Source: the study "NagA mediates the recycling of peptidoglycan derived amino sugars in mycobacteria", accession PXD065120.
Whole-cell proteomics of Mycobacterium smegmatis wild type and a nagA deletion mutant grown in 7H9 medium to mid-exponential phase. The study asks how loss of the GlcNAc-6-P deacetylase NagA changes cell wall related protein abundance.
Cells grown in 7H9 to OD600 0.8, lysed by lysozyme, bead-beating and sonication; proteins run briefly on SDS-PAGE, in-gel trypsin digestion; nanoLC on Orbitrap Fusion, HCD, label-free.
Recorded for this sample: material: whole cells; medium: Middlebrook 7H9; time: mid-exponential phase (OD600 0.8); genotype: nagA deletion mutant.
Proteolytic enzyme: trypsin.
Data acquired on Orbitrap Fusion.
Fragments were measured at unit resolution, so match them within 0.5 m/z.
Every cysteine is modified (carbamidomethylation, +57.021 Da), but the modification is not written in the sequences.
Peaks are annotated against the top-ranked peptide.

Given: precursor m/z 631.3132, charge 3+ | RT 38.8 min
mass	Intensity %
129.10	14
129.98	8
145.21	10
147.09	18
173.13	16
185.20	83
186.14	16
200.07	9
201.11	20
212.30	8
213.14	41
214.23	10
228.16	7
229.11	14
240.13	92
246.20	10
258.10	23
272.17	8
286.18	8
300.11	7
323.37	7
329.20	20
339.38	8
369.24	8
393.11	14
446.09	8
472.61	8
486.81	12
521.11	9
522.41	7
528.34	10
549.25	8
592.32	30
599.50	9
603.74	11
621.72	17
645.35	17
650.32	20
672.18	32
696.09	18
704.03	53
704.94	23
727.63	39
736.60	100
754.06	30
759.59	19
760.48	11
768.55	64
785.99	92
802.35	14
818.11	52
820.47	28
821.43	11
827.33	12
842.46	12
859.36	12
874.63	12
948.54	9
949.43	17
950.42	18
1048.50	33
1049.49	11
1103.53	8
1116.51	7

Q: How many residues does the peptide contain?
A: Residues: 17.

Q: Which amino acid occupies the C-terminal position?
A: Residue: lysine (K).

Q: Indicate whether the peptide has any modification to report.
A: Yes. The peptide carries the following: oxidation on M6 and oxidation on M15.

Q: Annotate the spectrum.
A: y1-H2O 129.10, b2 145.21, y1 147.09, y2-H2O 228.16, y2-NH3 229.11, b3-H2O 240.13, y2 246.20, b3 258.10, a4 329.20, b4-H2O 339.38, y3 393.11, y8++ 446.09, y4 521.11, y5 592.32, y6-H2O 645.35, y12++ 704.03, y13++ 768.55, y14++ 818.11, y15++ 874.63, y10 1103.53, b10 1116.51

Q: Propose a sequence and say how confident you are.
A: GSLVEM[+15.9949]RPDDLAAQM[+15.9949]VK
Probability correct: 99%

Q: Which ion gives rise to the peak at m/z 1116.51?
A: m/z 1116.51 corresponds to b10, i.e. the first 10 residues (GSLVEMRPDD), charge 1+.

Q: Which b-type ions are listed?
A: b2, b3 and b10.

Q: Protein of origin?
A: Beta-ketoadipyl CoA thiolase (MSMEG_5273, A0R2Y1), residues 20 to 36.

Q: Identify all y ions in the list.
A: y1, y2, y3, y4, y5, y8, y10, y12, y13, y14 and y15.